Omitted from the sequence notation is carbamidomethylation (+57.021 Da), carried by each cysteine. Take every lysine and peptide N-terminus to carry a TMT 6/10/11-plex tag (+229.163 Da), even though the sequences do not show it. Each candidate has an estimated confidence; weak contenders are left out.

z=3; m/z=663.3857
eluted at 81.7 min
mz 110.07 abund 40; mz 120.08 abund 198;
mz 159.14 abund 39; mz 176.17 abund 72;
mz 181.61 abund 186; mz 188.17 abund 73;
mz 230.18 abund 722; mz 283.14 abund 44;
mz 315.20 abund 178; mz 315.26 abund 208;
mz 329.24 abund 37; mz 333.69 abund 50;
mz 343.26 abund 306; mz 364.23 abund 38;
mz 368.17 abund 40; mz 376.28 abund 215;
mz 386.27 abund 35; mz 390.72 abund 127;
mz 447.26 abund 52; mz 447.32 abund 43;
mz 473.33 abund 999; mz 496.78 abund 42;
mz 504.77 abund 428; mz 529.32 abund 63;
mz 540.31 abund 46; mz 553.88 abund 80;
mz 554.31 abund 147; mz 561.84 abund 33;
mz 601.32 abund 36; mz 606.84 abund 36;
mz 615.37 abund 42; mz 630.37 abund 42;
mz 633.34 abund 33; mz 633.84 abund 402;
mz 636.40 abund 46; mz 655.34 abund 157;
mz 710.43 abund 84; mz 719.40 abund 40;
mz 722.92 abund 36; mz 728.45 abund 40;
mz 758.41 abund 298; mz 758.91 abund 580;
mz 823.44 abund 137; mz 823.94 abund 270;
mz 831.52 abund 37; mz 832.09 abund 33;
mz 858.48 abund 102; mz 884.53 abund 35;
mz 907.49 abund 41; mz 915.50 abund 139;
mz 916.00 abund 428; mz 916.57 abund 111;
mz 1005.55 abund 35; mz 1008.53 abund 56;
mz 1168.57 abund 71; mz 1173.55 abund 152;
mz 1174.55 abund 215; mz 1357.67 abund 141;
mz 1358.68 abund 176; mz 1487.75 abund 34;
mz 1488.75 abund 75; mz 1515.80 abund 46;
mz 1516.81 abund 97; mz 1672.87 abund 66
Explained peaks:
ion	m/z
y_1+	376.28
y_2+	473.33
y_4+	719.40
y_7++	554.31
y_12++	823.44
b_1+	343.26
b_4++	364.23
b_8++	561.84
b_11+	1515.80
b_11++	758.41
b_4-NH3+	710.43
b_7-NH3++	496.78
a_1+	315.26
int PGQ	283.14
immonium F	120.08
y_12++ M+1	823.94
Candidate peptides:
* IPMRPGQLFMDPK | 99%
Formula: C85[13C]8H152N20[15N]2O21S2 | Mass error: +10.0 ppm | Intensity explained: 35% | Bond coverage: 7 of 12 | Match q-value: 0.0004 | Neutral mass: 1987.135 Da

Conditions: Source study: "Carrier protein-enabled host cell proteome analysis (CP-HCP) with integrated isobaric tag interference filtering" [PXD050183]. Origin (species): Escherichia coli. DH5-alpha E. coli grown in LB, lysed, trypsin-digested, TMT-labelled and multiplexed with varying carrier proteome and BSA; analysed on Orbitrap Fusion by data-dependent MS2 or SPS-MS3 with real-time search. Sample details: strain: DH5-alpha; material: cell lysate digest; medium: LB broth. Proteins were cut into peptides with trypsin. Tandem mass spectra were obtained on Orbitrap Fusion by means of HCD fragmentation.